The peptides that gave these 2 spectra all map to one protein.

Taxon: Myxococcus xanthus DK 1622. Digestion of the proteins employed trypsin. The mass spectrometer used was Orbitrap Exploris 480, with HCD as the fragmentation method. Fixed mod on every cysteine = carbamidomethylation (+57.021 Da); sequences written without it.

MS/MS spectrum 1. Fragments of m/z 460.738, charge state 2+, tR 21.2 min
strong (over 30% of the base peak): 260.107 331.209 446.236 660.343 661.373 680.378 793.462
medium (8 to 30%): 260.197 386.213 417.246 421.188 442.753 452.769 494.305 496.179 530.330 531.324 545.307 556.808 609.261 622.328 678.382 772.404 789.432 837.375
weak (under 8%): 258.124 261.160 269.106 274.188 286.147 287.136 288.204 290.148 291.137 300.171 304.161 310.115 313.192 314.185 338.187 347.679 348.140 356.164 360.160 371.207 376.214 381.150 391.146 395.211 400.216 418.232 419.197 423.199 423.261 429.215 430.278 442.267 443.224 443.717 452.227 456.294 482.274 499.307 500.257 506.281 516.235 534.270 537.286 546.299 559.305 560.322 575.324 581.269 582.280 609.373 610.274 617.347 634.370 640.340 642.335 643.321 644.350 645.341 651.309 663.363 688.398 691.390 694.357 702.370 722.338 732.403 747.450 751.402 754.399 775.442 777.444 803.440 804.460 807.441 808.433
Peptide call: MQMLIER
Est. probability: 98%
Ion assignments: b2 (260.11), y2-H2O (286.15), y2-NH3 (287.14), y2 (304.16), y6-H2O^2 (386.21), b3 (391.15), y3-NH3 (400.22), y3 (417.25), p-NH3^2 (452.23), y4 (530.33), y5-NH3 (644.35), y5 (661.37), y6-NH3 (772.40), y6 (789.43)

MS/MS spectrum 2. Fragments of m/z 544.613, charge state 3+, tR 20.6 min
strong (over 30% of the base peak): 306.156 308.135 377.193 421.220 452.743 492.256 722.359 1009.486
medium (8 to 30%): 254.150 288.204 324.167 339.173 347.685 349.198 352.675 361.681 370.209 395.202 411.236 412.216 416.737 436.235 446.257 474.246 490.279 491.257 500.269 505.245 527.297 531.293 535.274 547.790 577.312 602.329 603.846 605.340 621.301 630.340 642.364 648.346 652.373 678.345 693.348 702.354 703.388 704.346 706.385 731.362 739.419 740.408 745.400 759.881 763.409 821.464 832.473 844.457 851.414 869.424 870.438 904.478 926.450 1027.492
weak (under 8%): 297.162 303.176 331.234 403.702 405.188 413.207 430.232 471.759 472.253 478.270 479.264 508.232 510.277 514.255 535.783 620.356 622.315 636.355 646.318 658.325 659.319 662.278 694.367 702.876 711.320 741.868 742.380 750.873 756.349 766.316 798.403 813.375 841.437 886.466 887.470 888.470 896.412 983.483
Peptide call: LGGAHGQTFGTLPAHAP
Est. probability: 99%
Ion assignments: y6^2 (303.18), y3-H2O (306.16), y3 (324.17), b8-H2O^2 (352.68), b8^2 (361.68), y4-H2O (377.19), y4 (395.20), b5 (436.24), y5 (492.26), b11-H2O^2 (505.25), b11^2 (514.26), y6 (605.34), b7 (621.30), b14-NH3^2 (646.32), y13-H2O^2 (658.33), b8-H2O (704.35), y7 (706.39), b8 (722.36), y15^2 (731.36), y8-H2O (745.40), y16-H2O^2 (750.87), y16^2 (759.88), y8 (763.41), b9-H2O (851.41), b9 (869.42), b10 (926.45), b11-H2O (1009.49), b11 (1027.49)

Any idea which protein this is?
Acyl-CoA dehydrogenase (MXAN_7311, Q1CVZ9).

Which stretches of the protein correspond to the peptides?
LGGAHGQTFGTLPAHAP (528-544), MQMLIER (545-551).

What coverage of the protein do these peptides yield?
They cover 24 of 558 residues (4%).